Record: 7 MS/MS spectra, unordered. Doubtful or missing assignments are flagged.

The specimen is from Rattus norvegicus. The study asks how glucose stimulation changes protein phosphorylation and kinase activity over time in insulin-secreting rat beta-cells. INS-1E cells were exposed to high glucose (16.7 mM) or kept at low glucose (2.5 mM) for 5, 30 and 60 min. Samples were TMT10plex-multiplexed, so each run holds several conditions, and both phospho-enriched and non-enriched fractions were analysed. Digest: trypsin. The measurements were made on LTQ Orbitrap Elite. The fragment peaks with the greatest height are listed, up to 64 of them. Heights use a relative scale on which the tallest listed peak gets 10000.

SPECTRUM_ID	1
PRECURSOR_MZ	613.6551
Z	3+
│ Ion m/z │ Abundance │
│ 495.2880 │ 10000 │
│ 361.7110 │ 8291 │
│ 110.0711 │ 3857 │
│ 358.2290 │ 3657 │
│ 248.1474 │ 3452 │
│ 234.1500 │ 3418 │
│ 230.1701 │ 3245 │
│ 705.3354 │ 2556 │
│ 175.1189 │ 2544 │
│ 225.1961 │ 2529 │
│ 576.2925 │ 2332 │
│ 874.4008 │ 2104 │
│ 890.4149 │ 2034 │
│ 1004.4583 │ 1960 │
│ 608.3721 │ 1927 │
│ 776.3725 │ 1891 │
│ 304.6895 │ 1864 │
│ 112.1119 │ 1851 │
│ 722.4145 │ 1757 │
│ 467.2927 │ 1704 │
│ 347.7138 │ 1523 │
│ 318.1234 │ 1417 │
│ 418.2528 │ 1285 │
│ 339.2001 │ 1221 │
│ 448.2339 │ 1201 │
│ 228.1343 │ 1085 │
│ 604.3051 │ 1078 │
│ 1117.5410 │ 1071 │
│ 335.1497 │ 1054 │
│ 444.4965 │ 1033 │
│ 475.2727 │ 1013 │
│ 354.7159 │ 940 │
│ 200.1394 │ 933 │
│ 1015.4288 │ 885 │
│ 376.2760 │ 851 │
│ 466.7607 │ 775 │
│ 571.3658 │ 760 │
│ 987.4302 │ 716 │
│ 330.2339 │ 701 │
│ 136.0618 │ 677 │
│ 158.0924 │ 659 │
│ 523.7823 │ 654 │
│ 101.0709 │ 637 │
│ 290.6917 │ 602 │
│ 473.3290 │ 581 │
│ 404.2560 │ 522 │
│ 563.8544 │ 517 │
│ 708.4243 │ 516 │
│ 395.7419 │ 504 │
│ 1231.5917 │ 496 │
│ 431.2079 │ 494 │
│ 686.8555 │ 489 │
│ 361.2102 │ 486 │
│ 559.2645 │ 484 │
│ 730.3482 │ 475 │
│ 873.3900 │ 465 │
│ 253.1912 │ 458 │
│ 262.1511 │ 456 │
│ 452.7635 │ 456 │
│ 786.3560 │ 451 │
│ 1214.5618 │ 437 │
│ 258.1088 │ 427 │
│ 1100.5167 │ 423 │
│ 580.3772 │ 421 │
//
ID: [+229.1629]-QHLNLNNAEQLC[+57.0215]R, near certain
Calculated monoisotopic mass: 1837.9420 Da
Intensity explained: 73%
Ion assignments:
| m/z | ion |
|---|---|
| 101.0709 | imm. Q |
| 110.0711 | imm. H |
| 158.0924 | y1-NH3 |
| 175.1189 | y1 |
| 200.1394 | int(LN-CO) |
| 228.1343 | int(LN) |
| 230.1701 | whole tag |
| 248.1474 | b2++ |
| 258.1088 | int(EQ) |
| 304.6895 | b3++ |
| 318.1234 | y2-NH3 |
| 330.2339 | a1 |
| 335.1497 | y2 |
| 358.2290 | b1 |
| 361.7110 | b4++ |
| 418.2528 | b5++ |
| 431.2079 | y3-NH3 |
| 448.2339 | y3 |
| 466.7607 | b6-NH3++ |
| 467.2927 | a2 |
| 475.2727 | b6++ |
| 495.2880 | b2 |
| 523.7823 | b7-NH3++ |
| 576.2925 | y4 |
| 580.3772 | a3 |
| 608.3721 | b3 |
| 705.3354 | y5 |
| 722.4145 | b4 |
| 776.3725 | y6 |
| 873.3900 | y7-NH3 |
| 890.4149 | y7 |
| 987.4302 | y8-NH3 |
| 1004.4583 | y8 |
| 1100.5167 | y9-NH3 |
| 1117.5410 | y9 |
| 1214.5618 | y10-NH3 |
| 1231.5917 | y10 |

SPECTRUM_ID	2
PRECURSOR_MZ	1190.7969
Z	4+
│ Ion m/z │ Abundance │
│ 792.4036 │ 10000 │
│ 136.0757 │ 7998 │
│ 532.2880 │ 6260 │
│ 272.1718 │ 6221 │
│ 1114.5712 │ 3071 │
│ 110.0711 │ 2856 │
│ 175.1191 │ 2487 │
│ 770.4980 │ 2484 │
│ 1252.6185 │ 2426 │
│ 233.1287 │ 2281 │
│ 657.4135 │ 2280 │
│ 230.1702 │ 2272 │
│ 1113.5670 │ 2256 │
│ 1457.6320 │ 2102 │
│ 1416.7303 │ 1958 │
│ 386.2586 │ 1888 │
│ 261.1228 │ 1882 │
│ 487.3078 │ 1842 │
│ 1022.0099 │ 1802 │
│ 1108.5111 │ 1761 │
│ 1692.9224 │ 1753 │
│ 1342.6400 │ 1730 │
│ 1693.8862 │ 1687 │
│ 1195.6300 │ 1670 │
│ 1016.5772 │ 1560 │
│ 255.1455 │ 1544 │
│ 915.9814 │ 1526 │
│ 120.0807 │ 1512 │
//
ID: [+229.1629]-GVTIGIMDDGIDYLHPDLAYNYNSDASYDFSSNDPYPYPR, very likely
Calculated monoisotopic mass: 4759.1540 Da
Intensity explained: 78%
Protein: Neuroendocrine convertase 2 (Pcsk2, P28841)
Position in protein: 159-198
Ion assignments:
| m/z | ion |
|---|---|
| 110.0711 | imm. H |
| 120.0807 | imm. F |
| 136.0757 | imm. Y |
| 175.1191 | y1 |
| 230.1702 | whole tag |
| 233.1287 | int(PY-CO) |
| 255.1455 | y2-NH3 |
| 261.1228 | int(PY) |
| 272.1718 | y2 |
| 386.2586 | b2 |
| 487.3078 | b3 |
| 532.2880 | y4 |
| 657.4135 | b5 |
| 770.4980 | b6 |
| 792.4036 | y6 |
| 1108.5111 | y9 |
| 1113.5670 | b19++ |
| 1416.7303 | b12 |
| 1457.6320 | y12 |

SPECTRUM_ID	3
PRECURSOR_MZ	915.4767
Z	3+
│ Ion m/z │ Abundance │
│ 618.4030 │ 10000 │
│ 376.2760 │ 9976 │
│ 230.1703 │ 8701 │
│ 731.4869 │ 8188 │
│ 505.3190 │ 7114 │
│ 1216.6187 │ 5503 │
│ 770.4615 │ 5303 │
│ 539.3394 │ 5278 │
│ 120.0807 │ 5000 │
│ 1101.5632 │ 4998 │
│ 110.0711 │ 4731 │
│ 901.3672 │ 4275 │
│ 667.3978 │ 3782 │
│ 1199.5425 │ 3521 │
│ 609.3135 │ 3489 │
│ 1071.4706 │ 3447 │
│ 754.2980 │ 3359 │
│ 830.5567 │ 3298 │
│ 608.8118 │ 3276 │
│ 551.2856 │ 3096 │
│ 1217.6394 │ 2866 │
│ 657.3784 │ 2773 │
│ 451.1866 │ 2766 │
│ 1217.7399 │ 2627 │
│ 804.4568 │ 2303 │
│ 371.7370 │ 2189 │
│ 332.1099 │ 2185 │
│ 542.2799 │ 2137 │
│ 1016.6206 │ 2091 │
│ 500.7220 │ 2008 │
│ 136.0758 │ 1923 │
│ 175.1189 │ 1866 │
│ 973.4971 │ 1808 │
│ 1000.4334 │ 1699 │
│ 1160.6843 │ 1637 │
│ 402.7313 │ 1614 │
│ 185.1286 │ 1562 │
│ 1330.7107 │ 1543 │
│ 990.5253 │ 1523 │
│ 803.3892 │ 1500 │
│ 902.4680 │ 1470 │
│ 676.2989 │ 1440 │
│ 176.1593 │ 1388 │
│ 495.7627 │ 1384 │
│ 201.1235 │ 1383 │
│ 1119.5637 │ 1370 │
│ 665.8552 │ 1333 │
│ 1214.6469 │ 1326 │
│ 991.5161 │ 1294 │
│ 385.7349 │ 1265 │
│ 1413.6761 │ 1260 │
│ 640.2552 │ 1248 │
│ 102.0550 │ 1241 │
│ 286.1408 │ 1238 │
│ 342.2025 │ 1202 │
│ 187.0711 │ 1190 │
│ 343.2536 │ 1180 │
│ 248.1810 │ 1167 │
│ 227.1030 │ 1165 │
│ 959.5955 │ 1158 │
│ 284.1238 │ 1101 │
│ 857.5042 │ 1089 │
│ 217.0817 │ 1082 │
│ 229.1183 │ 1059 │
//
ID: [+229.1629]-LTSGS[+79.9663]LSEDLGSAGGSGEVILEK[+229.1629], likely; or [+229.1629]-LTS[+79.9663]GSLSEDLGSAGGSGEVILEK[+229.1629], long shot; or [+229.1629]-LT[+79.9663]SGSLSEDLGSAGGSGEVILEK[+229.1629], long shot
Protein: Euchromatic histone lysine methyltransferase 2 (Ehmt2, A0ABK0L391)
Position in protein: 404-426
Ion assignments, taking the likeliest candidate:
| m/z | ion |
|---|---|
| 102.0550 | imm. E |
| 230.1703 | whole tag |
| 286.1408 | int(DLG) |
| 332.1099 | int(SED) |
| 342.2025 | int(EVI) |
| 343.2536 | b1 |
| 376.2760 | y1 |
| 505.3190 | y2 |
| 618.4030 | y3 |
| 657.3784 | b5-H3PO4 |
| 731.4869 | y4 |
| 770.4615 | b6-H3PO4 |
| 830.5567 | y5 |
| 959.5955 | y6 |
| 1016.6206 | y7 |
| 1101.5632 | b9-H3PO4 |
| 1160.6843 | y9 |
| 1199.5425 | b9 |
| 1214.6469 | b10-H3PO4 |

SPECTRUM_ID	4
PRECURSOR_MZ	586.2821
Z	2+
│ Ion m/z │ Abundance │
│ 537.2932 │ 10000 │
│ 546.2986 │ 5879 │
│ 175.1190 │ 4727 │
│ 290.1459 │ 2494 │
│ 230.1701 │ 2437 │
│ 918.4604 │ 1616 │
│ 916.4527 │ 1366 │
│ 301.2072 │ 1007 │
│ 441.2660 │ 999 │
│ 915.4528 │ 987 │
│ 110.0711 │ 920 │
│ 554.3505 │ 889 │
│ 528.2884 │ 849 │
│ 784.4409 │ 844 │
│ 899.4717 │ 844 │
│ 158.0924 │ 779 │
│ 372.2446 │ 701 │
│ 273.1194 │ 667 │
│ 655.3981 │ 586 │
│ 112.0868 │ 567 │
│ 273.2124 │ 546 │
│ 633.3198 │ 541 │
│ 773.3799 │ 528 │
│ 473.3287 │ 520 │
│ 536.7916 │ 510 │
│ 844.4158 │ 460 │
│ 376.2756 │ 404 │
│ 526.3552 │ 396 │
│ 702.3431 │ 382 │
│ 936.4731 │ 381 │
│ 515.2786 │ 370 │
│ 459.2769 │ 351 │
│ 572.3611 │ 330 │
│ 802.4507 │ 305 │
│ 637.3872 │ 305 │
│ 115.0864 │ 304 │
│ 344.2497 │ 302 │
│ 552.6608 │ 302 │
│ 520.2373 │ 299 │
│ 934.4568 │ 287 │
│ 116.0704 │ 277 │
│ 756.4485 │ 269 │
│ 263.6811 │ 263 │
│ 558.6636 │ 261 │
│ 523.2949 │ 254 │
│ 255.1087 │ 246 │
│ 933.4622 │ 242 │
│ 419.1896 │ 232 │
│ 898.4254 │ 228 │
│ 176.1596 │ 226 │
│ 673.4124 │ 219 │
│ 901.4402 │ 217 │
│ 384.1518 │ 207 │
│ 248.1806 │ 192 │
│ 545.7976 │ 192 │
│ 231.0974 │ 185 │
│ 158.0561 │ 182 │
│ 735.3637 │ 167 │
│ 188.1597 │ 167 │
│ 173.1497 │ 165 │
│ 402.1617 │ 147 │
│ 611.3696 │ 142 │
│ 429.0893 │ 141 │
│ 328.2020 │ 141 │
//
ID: [+229.1629]-AAS[+79.9663]LTEDR, near certain
Calculated monoisotopic mass: 1170.5485 Da
Intensity explained: 59%
Ion assignments:
| m/z | ion |
|---|---|
| 112.0868 | imm. R-NH3 |
| 158.0924 | y1-NH3 |
| 175.1190 | y1 |
| 230.1701 | whole tag |
| 231.0974 | int(TE) |
| 273.1194 | y2-NH3 |
| 273.2124 | a1 |
| 290.1459 | y2 |
| 301.2072 | b1 |
| 344.2497 | a2 |
| 372.2446 | b2 |
| 402.1617 | y3-NH3 |
| 419.1896 | y3 |
| 441.2660 | b3-H3PO4 |
| 520.2373 | y4 |
| 537.2932 | p-H3PO4++ |
| 554.3505 | b4-H3PO4 |
| 633.3198 | y5 |
| 655.3981 | b5-H3PO4 |
| 702.3431 | y6-H3PO4 |
| 735.3637 | b5-H2O |
| 773.3799 | y7-H3PO4 |
| 784.4409 | b6-H3PO4 |
| 899.4717 | b7-H3PO4 |

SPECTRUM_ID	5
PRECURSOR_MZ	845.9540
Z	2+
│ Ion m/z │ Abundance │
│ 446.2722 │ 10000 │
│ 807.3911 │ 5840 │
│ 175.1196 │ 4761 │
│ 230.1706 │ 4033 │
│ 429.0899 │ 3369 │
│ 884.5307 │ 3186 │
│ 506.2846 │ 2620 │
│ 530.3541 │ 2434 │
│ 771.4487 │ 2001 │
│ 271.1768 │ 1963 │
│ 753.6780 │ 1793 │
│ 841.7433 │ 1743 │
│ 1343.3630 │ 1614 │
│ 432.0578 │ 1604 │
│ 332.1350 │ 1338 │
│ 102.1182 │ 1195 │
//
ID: [+229.1629]-FEWDLPLDGTLR, very likely
Calculated monoisotopic mass: 1689.8929 Da
Intensity explained: 70%
Protein: Extended synaptotagmin-1 (Esyt1, Q9Z1X1)
Position in protein: 1025-1036
Ion assignments:
| m/z | ion |
|---|---|
| 175.1196 | y1 |
| 230.1706 | whole tag |
| 271.1768 | y2-NH3 |
| 446.2722 | y4 |
| 506.2846 | b2 |
| 771.4487 | y7 |
| 807.3911 | b4 |
| 884.5307 | y8 |

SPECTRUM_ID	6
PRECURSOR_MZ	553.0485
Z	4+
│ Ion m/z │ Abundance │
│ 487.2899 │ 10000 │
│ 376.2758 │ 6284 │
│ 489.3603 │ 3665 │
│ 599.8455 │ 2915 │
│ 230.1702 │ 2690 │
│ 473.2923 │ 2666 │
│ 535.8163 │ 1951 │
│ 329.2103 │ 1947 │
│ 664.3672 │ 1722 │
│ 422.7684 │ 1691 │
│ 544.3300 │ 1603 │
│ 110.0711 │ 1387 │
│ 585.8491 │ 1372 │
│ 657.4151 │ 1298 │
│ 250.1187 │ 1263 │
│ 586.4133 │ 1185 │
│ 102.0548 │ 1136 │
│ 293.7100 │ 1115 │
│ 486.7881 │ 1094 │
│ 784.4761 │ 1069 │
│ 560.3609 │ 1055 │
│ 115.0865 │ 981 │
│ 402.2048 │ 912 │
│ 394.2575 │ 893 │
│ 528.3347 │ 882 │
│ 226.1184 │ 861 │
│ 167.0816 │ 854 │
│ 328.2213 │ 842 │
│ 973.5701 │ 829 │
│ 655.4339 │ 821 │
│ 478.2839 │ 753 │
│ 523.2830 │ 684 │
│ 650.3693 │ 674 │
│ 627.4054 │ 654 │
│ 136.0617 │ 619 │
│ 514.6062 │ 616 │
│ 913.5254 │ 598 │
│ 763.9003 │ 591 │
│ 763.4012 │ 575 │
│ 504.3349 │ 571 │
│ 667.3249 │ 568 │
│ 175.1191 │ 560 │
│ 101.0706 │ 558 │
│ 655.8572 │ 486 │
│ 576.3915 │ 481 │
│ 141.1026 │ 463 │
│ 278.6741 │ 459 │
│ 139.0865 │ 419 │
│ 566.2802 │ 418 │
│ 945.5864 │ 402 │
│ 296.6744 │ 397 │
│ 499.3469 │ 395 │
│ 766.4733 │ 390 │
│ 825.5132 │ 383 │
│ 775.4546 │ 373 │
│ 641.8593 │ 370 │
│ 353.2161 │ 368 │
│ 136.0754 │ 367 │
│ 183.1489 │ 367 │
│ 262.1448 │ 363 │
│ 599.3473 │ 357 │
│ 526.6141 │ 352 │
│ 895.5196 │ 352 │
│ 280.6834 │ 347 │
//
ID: [+229.1629]-K[+229.1629]AEGEPQEES[+79.9663]PLK[+229.1629], near certain
Calculated monoisotopic mass: 2208.1648 Da
Intensity explained: 59%
Ion assignments:
| m/z | ion |
|---|---|
| 101.0706 | imm. Q |
| 102.0548 | imm. E |
| 226.1184 | int(PQ) |
| 230.1702 | whole tag |
| 293.7100 | y3++ |
| 328.2213 | y4-H3PO4++ |
| 376.2758 | y1 |
| 394.2575 | b3++ |
| 422.7684 | b4++ |
| 478.2839 | b5-H2O++ |
| 487.2899 | b5++ |
| 489.3603 | y2 |
| 535.8163 | b6++ |
| 586.4133 | y3 |
| 599.8455 | b7++ |
| 655.4339 | y4-H3PO4 |
| 655.8572 | b8-NH3++ |
| 664.3672 | b8++ |
| 763.4012 | b10-H3PO4++ |
| 763.9003 | b10-H3PO4++ isotope |
| 784.4761 | y5-H3PO4 |
| 913.5254 | y6-H3PO4 |
| 973.5701 | b5 |

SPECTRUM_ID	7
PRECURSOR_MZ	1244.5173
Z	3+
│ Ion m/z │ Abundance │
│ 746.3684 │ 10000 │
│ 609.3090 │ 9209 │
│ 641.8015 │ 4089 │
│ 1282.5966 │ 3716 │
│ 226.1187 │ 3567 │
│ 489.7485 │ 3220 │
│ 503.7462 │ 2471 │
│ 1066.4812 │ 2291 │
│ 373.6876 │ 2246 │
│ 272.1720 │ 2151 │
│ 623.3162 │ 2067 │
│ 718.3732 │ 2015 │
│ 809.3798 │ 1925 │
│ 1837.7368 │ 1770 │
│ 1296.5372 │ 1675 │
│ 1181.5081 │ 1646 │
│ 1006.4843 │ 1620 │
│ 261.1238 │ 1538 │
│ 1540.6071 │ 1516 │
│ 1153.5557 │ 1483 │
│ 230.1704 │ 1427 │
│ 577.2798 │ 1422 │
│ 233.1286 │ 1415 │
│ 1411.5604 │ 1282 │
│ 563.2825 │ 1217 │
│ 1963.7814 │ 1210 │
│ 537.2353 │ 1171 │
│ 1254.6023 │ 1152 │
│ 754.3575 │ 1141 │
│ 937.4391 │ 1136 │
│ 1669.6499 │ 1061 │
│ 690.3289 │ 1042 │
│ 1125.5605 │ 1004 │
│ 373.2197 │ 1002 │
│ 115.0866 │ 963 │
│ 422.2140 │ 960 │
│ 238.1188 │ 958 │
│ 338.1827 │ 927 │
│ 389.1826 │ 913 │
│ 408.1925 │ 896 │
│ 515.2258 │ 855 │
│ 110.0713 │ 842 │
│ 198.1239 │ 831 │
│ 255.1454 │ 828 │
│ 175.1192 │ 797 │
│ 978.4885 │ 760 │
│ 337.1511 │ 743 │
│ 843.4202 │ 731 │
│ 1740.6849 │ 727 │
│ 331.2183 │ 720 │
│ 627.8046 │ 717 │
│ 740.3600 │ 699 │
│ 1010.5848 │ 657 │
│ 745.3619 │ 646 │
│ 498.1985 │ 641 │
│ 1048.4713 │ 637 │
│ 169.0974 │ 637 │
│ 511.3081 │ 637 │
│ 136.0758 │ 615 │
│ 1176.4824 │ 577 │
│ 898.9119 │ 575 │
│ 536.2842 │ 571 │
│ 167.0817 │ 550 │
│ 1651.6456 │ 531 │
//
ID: [+229.1629]-TYDHPYFEPQYGS[+79.9663]PAEEDDDEQGESYTPR, near certain
Calculated monoisotopic mass: 3730.5100 Da
Intensity explained: 86%
Protein: MAP kinase-activating death domain protein (Madd, O08873)
Position in protein: 766-794
Ion assignments:
| m/z | ion |
|---|---|
| 110.0713 | imm. H |
| 136.0758 | imm. Y |
| 169.0974 | int(PA) |
| 175.1192 | y1 |
| 198.1239 | int(PQ-CO) |
| 226.1187 | int(PQ) |
| 230.1704 | whole tag |
| 233.1286 | int(PY-CO) |
| 255.1454 | y2-NH3 |
| 261.1238 | int(PY) |
| 272.1720 | y2 |
| 331.2183 | b1 |
| 373.2197 | y3 |
| 373.6876 | b4++ |
| 389.1826 | int(PQY) |
| 408.1925 | int(PYF) |
| 422.2140 | b5++ |
| 503.7462 | b6++ |
| 536.2842 | y4 |
| 537.2353 | int(PYFE) |
| 577.2798 | b7++ |
| 609.3090 | b3 |
| 623.3162 | y5 |
| 641.8015 | b8++ |
| 690.3289 | b9++ |
| 718.3732 | a4 |
| 746.3684 | b4 |
| 754.3575 | b10++ |
| 809.3798 | y7 |
| 843.4202 | b5 |
| 898.9119 | b13-H3PO4++ |
| 937.4391 | y8 |
| 978.4885 | a6 |
| 1006.4843 | b6 |
| 1048.4713 | y9-H2O |
| 1066.4812 | y9 |
| 1125.5605 | a7 |
| 1153.5557 | b7 |
| 1176.4824 | y21-H3PO4++ |
| 1181.5081 | y10 |
| 1254.6023 | a8 |
| 1282.5966 | b8 |
| 1296.5372 | y11 |
| 1411.5604 | y12 |
| 1540.6071 | y13 |
| 1651.6456 | y14-H2O |
| 1669.6499 | y14 |
| 1740.6849 | y15 |
| 1837.7368 | y16 |
| 1963.7814 | y18-H3PO4 |